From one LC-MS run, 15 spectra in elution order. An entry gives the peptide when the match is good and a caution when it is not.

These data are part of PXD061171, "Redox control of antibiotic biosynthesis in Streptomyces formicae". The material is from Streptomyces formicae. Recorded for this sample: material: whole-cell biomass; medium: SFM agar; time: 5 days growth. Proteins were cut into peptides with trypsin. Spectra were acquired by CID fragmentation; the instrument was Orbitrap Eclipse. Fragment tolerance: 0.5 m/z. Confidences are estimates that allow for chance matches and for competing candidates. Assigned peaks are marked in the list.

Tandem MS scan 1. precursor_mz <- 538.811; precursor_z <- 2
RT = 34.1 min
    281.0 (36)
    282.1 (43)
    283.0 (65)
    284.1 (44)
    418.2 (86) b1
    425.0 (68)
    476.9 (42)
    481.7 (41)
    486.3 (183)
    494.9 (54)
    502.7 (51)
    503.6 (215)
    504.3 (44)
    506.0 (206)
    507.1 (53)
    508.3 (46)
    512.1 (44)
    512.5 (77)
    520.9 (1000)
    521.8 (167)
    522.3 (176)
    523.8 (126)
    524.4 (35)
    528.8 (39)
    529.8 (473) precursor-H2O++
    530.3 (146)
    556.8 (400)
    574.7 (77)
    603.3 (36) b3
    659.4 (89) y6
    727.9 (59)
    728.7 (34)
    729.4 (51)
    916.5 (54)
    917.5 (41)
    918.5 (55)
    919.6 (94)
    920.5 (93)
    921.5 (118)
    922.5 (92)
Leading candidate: (tmtpro)-IGQGNQR - 45%
Neutral mass: 1075.607 Da

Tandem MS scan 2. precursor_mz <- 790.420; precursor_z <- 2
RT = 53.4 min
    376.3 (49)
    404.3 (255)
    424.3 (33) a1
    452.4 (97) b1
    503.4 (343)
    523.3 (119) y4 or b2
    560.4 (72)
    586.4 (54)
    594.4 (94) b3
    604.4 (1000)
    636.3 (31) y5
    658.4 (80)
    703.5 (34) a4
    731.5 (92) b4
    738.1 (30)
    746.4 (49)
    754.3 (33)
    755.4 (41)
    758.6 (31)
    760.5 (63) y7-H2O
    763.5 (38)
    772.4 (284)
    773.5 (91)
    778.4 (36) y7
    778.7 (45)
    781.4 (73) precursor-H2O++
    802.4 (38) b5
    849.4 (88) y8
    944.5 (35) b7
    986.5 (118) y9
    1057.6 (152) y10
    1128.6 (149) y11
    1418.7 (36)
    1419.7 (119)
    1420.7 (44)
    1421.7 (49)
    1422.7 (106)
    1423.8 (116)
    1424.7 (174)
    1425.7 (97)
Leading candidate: (tmtpro)-FAAHAAAITC(cam)SR - 99%
Calculated monoisotopic mass: 1578.8261 Da | Source protein: Fructokinase (KY5_1884, A0A291Q5M0) | Neutral mass: 1578.825 Da

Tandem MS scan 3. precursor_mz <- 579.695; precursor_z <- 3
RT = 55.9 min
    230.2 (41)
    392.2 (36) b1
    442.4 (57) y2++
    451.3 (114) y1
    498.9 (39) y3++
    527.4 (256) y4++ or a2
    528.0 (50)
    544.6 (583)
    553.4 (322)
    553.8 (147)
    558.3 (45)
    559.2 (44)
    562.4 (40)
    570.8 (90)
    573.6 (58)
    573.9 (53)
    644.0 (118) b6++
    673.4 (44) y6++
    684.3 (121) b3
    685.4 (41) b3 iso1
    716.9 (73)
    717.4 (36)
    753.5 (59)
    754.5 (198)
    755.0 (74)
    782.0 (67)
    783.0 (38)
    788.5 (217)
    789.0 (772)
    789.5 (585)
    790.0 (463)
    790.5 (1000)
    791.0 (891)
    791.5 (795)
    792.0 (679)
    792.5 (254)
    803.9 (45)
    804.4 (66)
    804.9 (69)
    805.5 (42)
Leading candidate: (tmtpro)-SYEGLK(tmtpro)K(tmtpro) - 90%
Calculated monoisotopic mass: 1736.0654 Da | Source protein: Small secreted protein (KY5_4363, A0A291QCF2) | Neutral mass: 1736.063 Da

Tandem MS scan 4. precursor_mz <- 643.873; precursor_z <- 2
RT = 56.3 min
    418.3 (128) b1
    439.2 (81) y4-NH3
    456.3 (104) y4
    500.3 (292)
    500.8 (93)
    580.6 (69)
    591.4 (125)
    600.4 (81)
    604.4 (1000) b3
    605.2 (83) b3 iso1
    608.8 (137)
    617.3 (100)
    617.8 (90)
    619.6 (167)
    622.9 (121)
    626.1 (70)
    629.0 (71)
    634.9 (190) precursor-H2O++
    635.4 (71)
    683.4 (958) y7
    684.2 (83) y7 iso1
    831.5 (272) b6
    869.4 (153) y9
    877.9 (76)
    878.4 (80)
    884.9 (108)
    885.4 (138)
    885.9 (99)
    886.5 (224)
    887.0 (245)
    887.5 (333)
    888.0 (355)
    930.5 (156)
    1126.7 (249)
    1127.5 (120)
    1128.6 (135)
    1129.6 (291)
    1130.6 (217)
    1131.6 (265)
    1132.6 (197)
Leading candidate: (tmtpro)-LADAGVPSPR - 90%
Calculated monoisotopic mass: 1285.7315 Da | Source protein: Release factor glutamine methyltransferase (prmC, A0ABY3WI85) | Neutral mass: 1285.731 Da

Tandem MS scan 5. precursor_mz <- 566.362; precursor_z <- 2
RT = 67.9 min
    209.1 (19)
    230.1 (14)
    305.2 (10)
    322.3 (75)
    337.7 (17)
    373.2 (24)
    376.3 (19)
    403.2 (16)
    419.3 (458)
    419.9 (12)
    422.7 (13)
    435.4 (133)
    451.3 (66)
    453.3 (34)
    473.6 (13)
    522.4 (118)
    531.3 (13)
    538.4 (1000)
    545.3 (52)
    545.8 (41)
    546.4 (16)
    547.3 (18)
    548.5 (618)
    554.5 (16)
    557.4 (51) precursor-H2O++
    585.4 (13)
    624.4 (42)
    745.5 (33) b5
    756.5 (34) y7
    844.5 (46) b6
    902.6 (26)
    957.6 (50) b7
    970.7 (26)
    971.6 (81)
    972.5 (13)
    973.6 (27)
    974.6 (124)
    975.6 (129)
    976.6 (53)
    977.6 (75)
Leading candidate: (tmtpro)-AGLQAVLR - 90%
Calculated monoisotopic mass: 1130.7096 Da | Source protein: asparagine synthase (glutamine-hydrolyzing) (KY5_0589c, A0A291Q285) | Neutral mass: 1130.709 Da

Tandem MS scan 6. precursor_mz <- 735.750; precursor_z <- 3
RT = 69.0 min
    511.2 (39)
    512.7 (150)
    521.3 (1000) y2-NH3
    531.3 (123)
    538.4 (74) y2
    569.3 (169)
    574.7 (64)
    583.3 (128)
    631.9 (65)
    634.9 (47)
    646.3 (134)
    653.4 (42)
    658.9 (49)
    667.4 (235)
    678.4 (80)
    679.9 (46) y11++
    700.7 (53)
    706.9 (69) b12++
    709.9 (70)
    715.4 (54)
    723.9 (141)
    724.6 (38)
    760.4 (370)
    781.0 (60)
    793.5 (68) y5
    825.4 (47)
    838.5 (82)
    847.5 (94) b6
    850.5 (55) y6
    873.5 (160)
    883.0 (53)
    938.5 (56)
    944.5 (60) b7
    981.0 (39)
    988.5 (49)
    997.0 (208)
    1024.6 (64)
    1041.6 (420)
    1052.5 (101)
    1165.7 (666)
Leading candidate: (tmtpro)-GDGDVVPIVQAGPSASK(tmtpro) - 90%
Calculated monoisotopic mass: 2204.2298 Da | Source protein: Secreted protein (KY5_7878, A0A291QN11) | Neutral mass: 2204.228 Da

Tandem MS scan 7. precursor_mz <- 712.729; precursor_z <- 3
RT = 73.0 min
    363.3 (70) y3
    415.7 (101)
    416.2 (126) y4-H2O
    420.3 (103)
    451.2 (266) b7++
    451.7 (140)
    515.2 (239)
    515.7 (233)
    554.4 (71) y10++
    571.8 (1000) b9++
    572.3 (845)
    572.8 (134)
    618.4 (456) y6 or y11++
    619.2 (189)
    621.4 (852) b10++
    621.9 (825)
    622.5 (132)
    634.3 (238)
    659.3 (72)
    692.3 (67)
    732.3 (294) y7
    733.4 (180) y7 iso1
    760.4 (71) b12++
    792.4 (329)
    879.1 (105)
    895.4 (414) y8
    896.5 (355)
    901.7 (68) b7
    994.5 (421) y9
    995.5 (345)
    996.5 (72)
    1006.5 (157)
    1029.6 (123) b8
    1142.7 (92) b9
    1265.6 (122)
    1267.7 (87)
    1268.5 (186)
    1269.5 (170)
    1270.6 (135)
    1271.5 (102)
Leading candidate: (tmtpro)-QLGLGGAQIVYNPSATSR - 90%
Calculated monoisotopic mass: 2135.1660 Da | Source protein: N-carbamoylputrescine amidase / Omega amidase (Nit2-like protein) (KY5_6701, A0A291QJ17) | Neutral mass: 2135.165 Da

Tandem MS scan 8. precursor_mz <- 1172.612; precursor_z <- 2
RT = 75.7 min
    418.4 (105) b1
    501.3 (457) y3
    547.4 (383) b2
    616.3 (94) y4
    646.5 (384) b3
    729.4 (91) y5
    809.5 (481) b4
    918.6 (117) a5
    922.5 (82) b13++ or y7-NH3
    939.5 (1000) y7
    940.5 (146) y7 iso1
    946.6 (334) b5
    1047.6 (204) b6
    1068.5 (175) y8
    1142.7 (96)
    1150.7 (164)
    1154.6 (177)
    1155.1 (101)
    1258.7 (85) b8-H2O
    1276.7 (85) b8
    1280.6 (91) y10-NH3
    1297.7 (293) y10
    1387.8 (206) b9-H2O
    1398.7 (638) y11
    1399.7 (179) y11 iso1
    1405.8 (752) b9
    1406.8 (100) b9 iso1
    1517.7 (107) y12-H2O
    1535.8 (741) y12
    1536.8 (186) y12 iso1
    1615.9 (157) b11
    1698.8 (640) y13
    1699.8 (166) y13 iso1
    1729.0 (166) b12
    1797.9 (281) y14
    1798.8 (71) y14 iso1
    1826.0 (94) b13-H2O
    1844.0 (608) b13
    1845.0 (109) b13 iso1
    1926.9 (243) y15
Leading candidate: (tmtpro)-LEVYHTQTEPIIDYYR - 99%
Calculated monoisotopic mass: 2343.2072 Da | Source protein: Adenylate kinase (adk, A0A291QEC6) | Neutral mass: 2343.209 Da

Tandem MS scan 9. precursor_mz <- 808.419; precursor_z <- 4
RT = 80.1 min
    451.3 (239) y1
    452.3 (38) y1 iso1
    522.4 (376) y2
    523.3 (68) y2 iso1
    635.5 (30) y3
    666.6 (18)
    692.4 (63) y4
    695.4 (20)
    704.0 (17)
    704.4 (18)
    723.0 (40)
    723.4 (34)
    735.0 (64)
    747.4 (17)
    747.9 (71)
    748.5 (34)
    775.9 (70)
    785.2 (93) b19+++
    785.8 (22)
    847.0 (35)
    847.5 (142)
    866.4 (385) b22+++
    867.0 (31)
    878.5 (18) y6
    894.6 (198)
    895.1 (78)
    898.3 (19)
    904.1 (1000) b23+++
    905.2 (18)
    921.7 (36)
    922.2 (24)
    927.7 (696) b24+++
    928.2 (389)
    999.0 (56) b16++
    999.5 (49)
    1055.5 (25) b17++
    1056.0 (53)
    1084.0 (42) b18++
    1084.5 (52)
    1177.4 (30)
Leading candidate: (tmtpro)-AESDHDVIENSHASTVLGWADGLAK(tmtpro) - 90%
Calculated monoisotopic mass: 3229.6501 Da | Source protein: 1-deoxy-D-xylulose-5-phosphate synthase (dxs, A0A291QIA1) | Neutral mass: 3229.647 Da

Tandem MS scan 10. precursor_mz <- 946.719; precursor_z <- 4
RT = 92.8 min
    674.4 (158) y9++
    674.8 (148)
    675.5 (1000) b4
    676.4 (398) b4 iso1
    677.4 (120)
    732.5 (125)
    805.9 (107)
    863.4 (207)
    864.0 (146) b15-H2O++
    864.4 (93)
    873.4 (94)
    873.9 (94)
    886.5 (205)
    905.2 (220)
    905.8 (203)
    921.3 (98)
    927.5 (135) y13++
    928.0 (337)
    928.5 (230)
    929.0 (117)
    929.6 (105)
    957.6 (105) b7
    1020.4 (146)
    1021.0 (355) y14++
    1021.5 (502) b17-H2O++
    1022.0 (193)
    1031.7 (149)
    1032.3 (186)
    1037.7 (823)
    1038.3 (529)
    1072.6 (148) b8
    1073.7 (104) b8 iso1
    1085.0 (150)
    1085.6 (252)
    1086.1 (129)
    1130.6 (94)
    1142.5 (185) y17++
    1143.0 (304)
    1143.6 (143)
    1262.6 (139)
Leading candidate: (tmtpro)-VTGLPGQDGPFQDGAWEDFDPTWSPDGK(tmtpro)R - 90%
Calculated monoisotopic mass: 3782.8462 Da | Source protein: TolB protein (KY5_0227c, A0A291Q171) | Neutral mass: 3782.847 Da

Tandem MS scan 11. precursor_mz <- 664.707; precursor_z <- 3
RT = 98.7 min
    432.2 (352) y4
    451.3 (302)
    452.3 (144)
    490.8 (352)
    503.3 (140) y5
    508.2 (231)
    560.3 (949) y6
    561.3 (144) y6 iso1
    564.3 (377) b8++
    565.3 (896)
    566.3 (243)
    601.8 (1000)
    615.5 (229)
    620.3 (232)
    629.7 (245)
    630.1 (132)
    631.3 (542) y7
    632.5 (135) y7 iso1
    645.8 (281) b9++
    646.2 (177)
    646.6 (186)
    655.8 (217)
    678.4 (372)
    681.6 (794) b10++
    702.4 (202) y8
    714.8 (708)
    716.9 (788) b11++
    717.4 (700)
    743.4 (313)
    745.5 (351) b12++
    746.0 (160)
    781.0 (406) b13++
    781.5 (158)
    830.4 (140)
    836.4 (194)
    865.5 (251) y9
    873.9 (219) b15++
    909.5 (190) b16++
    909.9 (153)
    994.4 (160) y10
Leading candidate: (tmtpro)-LPLLGSIEYAAGADAAR - 90%
Calculated monoisotopic mass: 1991.1012 Da | Source protein: DNA 3'-5' helicase (KY5_5947c, A0A291QHP7) | Neutral mass: 1991.099 Da

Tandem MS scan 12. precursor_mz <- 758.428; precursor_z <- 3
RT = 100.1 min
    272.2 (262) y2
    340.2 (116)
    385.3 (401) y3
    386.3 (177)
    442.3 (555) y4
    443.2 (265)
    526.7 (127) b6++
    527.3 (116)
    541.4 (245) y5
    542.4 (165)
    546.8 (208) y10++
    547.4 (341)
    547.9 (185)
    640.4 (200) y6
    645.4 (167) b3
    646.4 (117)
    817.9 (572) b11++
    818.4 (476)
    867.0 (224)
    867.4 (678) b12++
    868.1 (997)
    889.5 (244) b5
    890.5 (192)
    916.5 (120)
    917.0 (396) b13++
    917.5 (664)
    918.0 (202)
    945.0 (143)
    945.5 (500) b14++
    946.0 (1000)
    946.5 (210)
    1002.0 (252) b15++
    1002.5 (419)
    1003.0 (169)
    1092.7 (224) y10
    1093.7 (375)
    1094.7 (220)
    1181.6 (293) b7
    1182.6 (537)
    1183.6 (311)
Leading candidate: (tmtpro)-QLVDEYEPIEIVVGLPR - 99%
Calculated monoisotopic mass: 2272.2639 Da | Source protein: Putative pre-16S rRNA nuclease (KY5_1282c, A0A291Q3G0) | Neutral mass: 2272.262 Da

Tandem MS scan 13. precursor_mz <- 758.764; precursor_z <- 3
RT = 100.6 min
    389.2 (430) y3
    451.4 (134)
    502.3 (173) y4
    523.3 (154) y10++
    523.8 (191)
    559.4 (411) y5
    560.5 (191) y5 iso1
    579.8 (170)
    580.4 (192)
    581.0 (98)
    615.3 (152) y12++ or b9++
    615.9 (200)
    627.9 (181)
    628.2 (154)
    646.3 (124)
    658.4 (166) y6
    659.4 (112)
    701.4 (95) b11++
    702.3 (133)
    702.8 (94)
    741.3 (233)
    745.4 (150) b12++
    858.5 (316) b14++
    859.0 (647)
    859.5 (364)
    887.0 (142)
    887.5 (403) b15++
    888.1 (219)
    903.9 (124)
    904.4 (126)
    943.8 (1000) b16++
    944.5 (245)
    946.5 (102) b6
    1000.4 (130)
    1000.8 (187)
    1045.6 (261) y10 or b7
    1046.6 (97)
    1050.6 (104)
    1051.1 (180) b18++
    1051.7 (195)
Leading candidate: (tmtpro)-LDGGWIVLADGSQVGILTR - 90%
Calculated monoisotopic mass: 2273.2704 Da | Source protein: Serine/threonine protein kinase (KY5_1661, A0A291Q4Q8) | Neutral mass: 2273.270 Da

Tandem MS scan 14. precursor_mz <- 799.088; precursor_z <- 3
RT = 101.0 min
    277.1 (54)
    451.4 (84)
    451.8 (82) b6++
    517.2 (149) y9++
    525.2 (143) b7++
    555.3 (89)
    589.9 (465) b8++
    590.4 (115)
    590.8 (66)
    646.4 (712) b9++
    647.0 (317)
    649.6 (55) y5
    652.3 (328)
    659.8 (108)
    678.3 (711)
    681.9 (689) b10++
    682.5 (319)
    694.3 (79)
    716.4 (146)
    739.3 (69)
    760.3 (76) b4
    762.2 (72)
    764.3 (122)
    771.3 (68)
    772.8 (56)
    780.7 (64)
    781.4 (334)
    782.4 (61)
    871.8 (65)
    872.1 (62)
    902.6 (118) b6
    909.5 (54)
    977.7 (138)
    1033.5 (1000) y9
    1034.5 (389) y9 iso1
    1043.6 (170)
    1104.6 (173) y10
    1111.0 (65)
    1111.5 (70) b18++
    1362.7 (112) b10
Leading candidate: (tmtpro)-NLVEAAFELAPDTAM(ox)EVVR - 90%
Calculated monoisotopic mass: 2394.2426 Da | Source protein: Putative acyl-ACP desaturase, Stearoyl-ACP desaturase (KY5_6728, A0A291QJR3) | Neutral mass: 2394.242 Da

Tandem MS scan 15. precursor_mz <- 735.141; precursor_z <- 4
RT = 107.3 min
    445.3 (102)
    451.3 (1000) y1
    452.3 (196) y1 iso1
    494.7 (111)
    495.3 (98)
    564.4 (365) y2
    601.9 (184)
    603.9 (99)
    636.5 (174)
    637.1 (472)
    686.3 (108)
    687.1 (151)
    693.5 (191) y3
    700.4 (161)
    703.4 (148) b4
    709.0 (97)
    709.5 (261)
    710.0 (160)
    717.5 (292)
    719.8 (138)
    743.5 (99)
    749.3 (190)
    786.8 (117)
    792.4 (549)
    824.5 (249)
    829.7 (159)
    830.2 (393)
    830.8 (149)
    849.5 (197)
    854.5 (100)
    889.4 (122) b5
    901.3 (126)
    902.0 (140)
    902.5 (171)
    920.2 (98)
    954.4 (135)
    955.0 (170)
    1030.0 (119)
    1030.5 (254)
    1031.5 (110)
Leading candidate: (tmtpro)-DLVAWVENWNEGEVEVAELK(tmtpro) - 90%
Calculated monoisotopic mass: 2936.5417 Da | Source protein: Carrier domain-containing protein (KY5_0295c, A0A291Q1B4) | Neutral mass: 2936.535 Da